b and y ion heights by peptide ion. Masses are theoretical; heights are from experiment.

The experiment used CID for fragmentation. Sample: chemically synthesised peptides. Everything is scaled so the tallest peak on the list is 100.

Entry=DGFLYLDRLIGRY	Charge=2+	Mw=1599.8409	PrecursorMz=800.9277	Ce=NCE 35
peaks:
320.124   2 b3; 389.240   11 y6(2+); 395.204   2 y3; 433.208   1 b4; 508.288   1 y4
596.271   2 b5; 621.372   2 y5; 641.369   2 y10(2+); 709.356   2 b6; 710.391   12 b12(2+)
714.904   2 y11(2+); 743.414   100 y12(2+); 777.473   9 y6; 824.383   2 b7; 980.484   1 b8
1093.568   1 b9; 1206.652   3 b10
END

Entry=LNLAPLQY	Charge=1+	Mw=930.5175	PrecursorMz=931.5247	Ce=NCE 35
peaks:
310.140   5 y2; 412.255   2 b4; 509.308   1 b5; 520.277   100 y4; 591.314   11 y5
622.392   6 b6; 704.398   6 y6; 750.451   32 b7
END

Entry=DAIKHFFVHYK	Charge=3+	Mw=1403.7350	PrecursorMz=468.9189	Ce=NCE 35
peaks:
147.113   3 y1; 155.592   3 y2(2+); 187.071   12 b2; 273.655   6 y4(2+); 283.158   8 b5(2+)
300.155   10 b3; 310.176   16 y2; 347.190   8 y5(2+); 356.692   13 b6(2+); 420.724   82 y6(2+)
428.250   5 b4; 430.227   23 b7(2+); 447.235   60 y3; 479.761   2 b8(2+); 489.253   28 y7(2+)
546.303   38 y4; 548.290   67 b9(2+); 553.301   46 y8(2+); 565.309   17 b5; 609.843   100 y9(2+)
629.822   75 b10(2+); 645.361   12 y10(2+); 693.372   29 y5; 712.378   12 b6; 840.440   14 y6
859.446   1 b7; 958.515   4 b8; 977.499   5 y7
END

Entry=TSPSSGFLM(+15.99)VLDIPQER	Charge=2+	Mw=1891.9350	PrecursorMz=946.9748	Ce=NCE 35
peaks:
304.162   1 y2; 373.172   2 b4; 432.220   2 y3; 460.204   3 b5; 485.272   2 y8(2+)
517.225   2 b6; 529.273   94 y4; 558.790   2 y9(2+); 615.332   4 y10(2+); 642.357   28 y5
664.294   4 b7; 688.866   4 y11(2+); 717.376   6 y12(2+); 757.384   25 y6; 760.893   3 y13(2+)
777.378   5 b8; 804.409   7 y14(2+); 852.935   100 y15(2+); 870.468   22 y7; 896.451   4 y16(2+)
924.413   24 b9; 969.536   9 y8; 1023.482   10 b10; 1116.572   11 y9; 1136.566   11 b11
1229.656   9 y10; 1251.593   15 b12; 1364.677   49 b13; 1376.724   6 y11; 1433.746   6 y12
1461.729   2 b14; 1520.778   3 y13; 1589.788   1 b15; 1718.831   4 b16
END

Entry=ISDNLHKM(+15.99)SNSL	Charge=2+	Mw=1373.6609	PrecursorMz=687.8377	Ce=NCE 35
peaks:
201.123   3 b2; 219.134   4 y2; 316.150   3 b3; 333.177   4 y3; 416.703   4 y7(2+)
420.209   4 y4; 430.193   16 b4; 473.245   3 y8(2+); 478.237   5 b8(2+); 521.753   17 b9(2+)
530.266   47 y9(2+); 543.277   16 b5; 567.244   17 y5; 578.774   55 b10(2+); 587.780   32 y10(2+)
622.290   95 b11(2+); 631.296   100 y11(2+); 680.336   52 b6; 695.339   19 y6; 808.431   23 b7
832.398   53 y7; 945.482   12 y8; 955.467   10 b8; 1042.499   10 b9; 1059.525   4 y9
1156.542   4 b10; 1174.552   4 y10
END

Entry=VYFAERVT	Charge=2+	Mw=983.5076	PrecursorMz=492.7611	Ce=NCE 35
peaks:
219.134   2 y2; 263.139   37 b2; 361.695   11 y6(2+); 375.235   5 y3; 383.698   5 b6(2+)
410.207   13 b3; 433.232   19 b7(2+); 443.227   7 y7(2+); 481.245   6 b4; 504.278   13 y4
575.315   27 y5; 610.287   3 b5; 722.383   100 y6; 766.388   5 b6; 865.457   14 b7
885.446   4 y7
END

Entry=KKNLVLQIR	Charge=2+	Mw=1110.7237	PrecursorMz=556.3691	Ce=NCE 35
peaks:
175.119   6 y1; 242.666   3 b4(2+); 257.197   7 b2; 288.203   4 y2; 314.711   1 y5(2+)
371.240   4 b3; 416.262   11 y3; 428.274   2 y7(2+); 469.313   6 b8(2+); 484.324   13 b4
492.322   73 y8(2+); 529.346   41 y4; 583.393   11 b5; 628.414   37 y5; 696.477   5 b6
741.498   28 y6; 824.535   3 b7; 855.541   100 y7; 937.619   9 b8; 983.636   18 y8
END

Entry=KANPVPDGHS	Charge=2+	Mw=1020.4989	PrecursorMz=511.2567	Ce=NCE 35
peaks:
200.139   2 b2; 243.109   13 y2; 300.130   11 y3; 314.182   57 b3; 354.669   1 y7(2+)
390.206   2 b8(2+); 411.235   2 b4; 415.157   2 y4; 447.209   1 y9(2+); 458.735   34 b9(2+)
611.278   2 y6; 708.331   100 y7; 722.383   13 b7; 779.405   38 b8
END

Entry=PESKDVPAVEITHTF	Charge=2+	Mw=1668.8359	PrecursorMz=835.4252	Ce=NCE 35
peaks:
314.135   3 b3; 404.193   6 y3; 412.711   1 b8(2+); 423.721   3 y7(2+); 442.230   9 b4
505.241   6 y4; 557.257   10 b5; 583.309   2 b11(2+); 614.814   4 y11(2+); 618.325   8 y5
633.832   2 b12(2+); 656.325   62 b6; 678.862   3 y12(2+); 702.362   22 b13(2+); 722.378   45 y13(2+)
747.367   21 y6; 753.378   54 b7; 786.899   5 y14(2+); 824.415   2 b8; 846.436   4 y7
917.473   3 y8; 923.483   24 b9; 1014.525   100 y9; 1052.526   12 b10; 1113.594   14 y10
1165.610   14 b11; 1228.621   16 y11; 1266.658   12 b12; 1356.716   2 y12; 1403.717   1 b13
1443.748   4 y13
END

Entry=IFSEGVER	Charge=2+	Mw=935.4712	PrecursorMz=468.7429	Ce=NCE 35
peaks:
175.119   13 y1; 261.160   32 b2; 304.162   3 y2; 348.192   4 b3; 403.230   5 y3
412.201   3 y7(2+); 460.251   77 y4; 477.234   1 b4; 589.294   7 y5; 633.324   3 b6
676.326   100 y6; 762.367   7 b7; 823.394   7 y7
END

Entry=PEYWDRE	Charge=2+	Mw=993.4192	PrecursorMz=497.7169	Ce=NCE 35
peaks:
148.060   4 y1; 227.103   25 b2; 304.162   7 y2; 384.669   2 y5(2+); 390.166   11 b3
419.188   13 y3; 424.190   10 b6(2+); 449.190   3 y6(2+); 576.245   100 b4; 605.268   39 y4
691.272   8 b5; 768.331   88 y5; 847.373   2 b6; 897.374   14 y6
END